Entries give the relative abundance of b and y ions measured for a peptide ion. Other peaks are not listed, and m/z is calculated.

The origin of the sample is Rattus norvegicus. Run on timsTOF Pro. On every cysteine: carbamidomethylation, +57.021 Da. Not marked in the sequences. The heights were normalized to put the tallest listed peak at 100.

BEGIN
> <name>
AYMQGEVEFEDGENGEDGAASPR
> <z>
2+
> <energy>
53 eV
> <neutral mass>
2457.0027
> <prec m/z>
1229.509
      m/z      相対強度        帰属
  558.299        84        y6
  673.326       100        y7
  779.339        32        b7
  908.382        46        b8
 1055.450        32        b9
 1184.493        29       b10
END

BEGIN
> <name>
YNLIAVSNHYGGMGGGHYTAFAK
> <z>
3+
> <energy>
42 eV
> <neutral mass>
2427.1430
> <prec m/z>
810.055
      m/z      相対強度        帰属
  278.114        52        b2
  391.198        16        b3
  436.255        86        y4
  447.727        70      y8^2
  504.282        48        b4
  537.303       100        y5
  645.317        47     b12^2
  708.822        23     y14^2
  837.425        59        y7
  877.889        50     y17^2
  927.423        62     y18^2
  962.942        69     y19^2
 1008.490        37       y10
 1019.484        44     y20^2
 1076.026        68     y21^2
 1133.047        33     y22^2
 1141.526        68     b22^2
 1175.584        15       b10
 1253.573        45       y13
END

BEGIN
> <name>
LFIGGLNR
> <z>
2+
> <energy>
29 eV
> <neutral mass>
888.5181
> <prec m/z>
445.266
      m/z      相対強度        帰属
  289.162        43        y2
  374.244        42        b3
  402.246        46        y3
  488.287        34        b5
  516.289       100        y5
  629.373        84        y6
  776.441        49        y7
END

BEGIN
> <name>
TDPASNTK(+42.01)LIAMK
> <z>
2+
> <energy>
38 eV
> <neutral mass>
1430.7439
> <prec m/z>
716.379
      m/z      相対強度        帰属
  217.082       100        b2
  314.135        83        b3
  349.190       100        y3
  462.274        62        y4
  472.204        97        b5
  575.359        80        y5
  687.294        90        b7
  745.464        32        y6
  846.512        49        y7
  857.400        49        b8
  960.555        94        y8
 1047.587        16        y9
 1118.624        58       y10
 1154.605        93       b11
END

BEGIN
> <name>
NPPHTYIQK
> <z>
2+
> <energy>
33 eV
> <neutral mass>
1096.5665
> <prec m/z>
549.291
      m/z      相対強度        帰属
  309.156       100        b3
  547.262        35        b5
  551.319        11        y4
  652.366        43        y5
  710.326        76        b6
  789.425        63        y6
  823.410        31        b7
  886.478        32        y7
END

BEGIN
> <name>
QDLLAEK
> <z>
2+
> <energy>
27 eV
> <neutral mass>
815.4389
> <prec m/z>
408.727
      m/z      相対強度        帰属
  244.093        43        b2
  276.155       100        y2
  347.193        60        y3
  460.277        73        y4
  573.361        36        y5
  670.341        26        b6
  688.388        72        y6
END

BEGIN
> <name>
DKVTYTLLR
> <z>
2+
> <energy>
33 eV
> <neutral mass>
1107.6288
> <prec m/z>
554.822
      m/z      相対強度        帰属
  244.129        18        b2
  343.198        24        b3
  401.287        11        y3
  444.245        13        b4
  502.335        35        y4
  607.309         8        b5
  665.398        31        y5
  708.356         8        b6
  766.446       100        y6
  821.440        15        b7
  865.514        35        y7
  934.524        10        b8
  993.609        13        y8
END

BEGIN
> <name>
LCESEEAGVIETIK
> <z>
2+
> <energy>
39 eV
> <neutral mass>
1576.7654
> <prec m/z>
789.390
      m/z      相対強度        帰属
  260.197        41        y2
  403.165       100        b3
  490.287        31        y4
  759.461        33        y7
  830.498        39        y8
  959.541        41        y9
  975.409        44        b9
 1304.658        43       y12
END

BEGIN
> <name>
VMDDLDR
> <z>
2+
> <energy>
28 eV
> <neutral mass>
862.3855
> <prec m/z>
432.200
      m/z      相対強度        帰属
  290.146        27        y2
  403.230        16        y3
  518.257        39        y4
  633.284       100        y5
  764.324        53        y6
END

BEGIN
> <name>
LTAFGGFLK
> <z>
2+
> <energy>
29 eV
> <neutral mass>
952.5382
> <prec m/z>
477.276
      m/z      相対強度        帰属
  260.197        45        y2
  521.308        45        y5
  668.377        47        y6
  739.414        45        y7
  807.440        29        b8
  840.461       100        y8
END

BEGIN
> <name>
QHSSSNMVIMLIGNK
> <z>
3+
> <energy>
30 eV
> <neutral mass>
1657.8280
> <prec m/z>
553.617
      m/z      相対強度        帰属
  318.177        39        y3
  321.136        51      b6^2
  431.261        43        y4
  436.190        52      b8^2
  544.345        48        y5
  610.331        50     y11^2
  641.264       100        b6
  675.386        61        y6
  772.304        46        b7
  788.470        62        y7
  871.373        22        b8
  887.538        23        y8
  984.457        31        b9
 1018.579        30        y9
END

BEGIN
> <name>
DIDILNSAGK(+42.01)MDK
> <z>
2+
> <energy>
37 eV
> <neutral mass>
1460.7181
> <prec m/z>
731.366
      m/z      相対強度        帰属
  229.118        36        b2
  262.140        32        y2
  344.145        68        b3
  393.180        37        y3
  457.229        32        b4
  563.286        48        y4
  570.313        42        b5
  620.307        55        y5
  684.356         9        b6
  691.344        45        y6
  771.388        18        b7
  778.376        43        y7
  842.425        19        b8
  892.419       100        y8
  899.447        33        b9
 1005.503        76        y9
 1069.552        20       b10
 1118.587        18       y10
 1200.593        26       b11
 1233.614        34       y11
END